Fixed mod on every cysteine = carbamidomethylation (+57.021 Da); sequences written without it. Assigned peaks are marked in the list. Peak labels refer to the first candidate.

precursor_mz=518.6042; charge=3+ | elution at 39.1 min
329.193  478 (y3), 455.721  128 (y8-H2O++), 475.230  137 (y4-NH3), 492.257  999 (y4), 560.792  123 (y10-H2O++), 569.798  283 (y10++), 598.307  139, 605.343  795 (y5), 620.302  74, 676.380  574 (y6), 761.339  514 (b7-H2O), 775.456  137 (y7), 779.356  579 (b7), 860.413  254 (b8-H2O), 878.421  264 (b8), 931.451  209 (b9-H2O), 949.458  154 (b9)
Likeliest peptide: QSLSPLEVALYGPR with an aluminium ion in place of three protons (+23.958 Da) (unlocalised) (prob. 0.40)
Observed mass: 1552.791 Da

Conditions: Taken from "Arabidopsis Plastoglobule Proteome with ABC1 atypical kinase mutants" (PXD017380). Origin (species): Arabidopsis thaliana. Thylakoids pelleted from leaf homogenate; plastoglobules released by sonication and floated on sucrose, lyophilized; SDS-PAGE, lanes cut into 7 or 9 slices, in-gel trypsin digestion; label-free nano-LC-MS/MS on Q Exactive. Conditions of this sample: strain: Col-0; time: 2.5 weeks growth; medium: soil, 16 hour photoperiod. enzyme=trypsin. Data acquired on Q Exactive.